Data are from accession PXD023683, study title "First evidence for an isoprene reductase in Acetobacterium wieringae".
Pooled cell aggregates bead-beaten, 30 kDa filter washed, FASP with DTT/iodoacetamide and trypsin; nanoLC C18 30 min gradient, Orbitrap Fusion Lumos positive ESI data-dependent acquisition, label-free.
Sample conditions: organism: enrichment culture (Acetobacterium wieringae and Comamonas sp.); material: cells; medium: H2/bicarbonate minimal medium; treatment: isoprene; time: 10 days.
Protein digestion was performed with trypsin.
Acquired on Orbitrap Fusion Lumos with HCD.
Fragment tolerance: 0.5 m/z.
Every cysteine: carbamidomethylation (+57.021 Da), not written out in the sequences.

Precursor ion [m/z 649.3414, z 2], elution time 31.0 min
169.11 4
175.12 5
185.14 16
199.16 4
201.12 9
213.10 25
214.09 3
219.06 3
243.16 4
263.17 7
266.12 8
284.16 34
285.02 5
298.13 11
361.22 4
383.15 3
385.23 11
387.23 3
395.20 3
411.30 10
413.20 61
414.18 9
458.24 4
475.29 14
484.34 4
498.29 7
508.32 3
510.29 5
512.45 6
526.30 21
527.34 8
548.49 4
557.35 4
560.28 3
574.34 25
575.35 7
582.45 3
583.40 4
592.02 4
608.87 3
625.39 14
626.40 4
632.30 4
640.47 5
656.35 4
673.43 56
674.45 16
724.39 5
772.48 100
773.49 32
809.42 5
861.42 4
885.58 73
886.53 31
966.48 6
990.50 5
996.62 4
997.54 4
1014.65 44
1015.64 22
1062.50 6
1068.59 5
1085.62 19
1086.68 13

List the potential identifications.
1. DPAEIVVVNGER - 0.99

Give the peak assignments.
y1: 175.12
a2: 185.14
b2: 213.10
b3-H2O: 266.12
b3: 284.16
y3: 361.22
a4: 385.23
b4-H2O: 395.20
b4: 413.20
b4 M+1: 414.18
y4-NH3: 458.24
y4: 475.29
a5: 498.29
b5-H2O: 508.32
b5: 526.30
b5 M+1: 527.34
y5-NH3: 557.35
y5: 574.34
y5 M+1: 575.35
y11²⁺: 592.02
b6: 625.39
b6 M+1: 626.40
p-H2O²⁺: 640.47
y6-NH3: 656.35
y6: 673.43
y6 M+1: 674.45
b7: 724.39
y7: 772.48
y7 M+1: 773.49
y8: 885.58
y8 M+1: 886.53
y9-H2O: 996.62
y9: 1014.65
y9 M+1: 1015.64
y10-NH3: 1068.59
y10: 1085.62
y10 M+1: 1086.68

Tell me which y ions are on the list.
y1, y3, y4, y5, y6, y7, y8, y9, y10 and y11.

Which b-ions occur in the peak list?
b2, b3, b4, b5, b6 and b7.

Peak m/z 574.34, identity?
What appears at m/z 574.34 is y5, namely the last 5 residues (VNGER), charge 1+.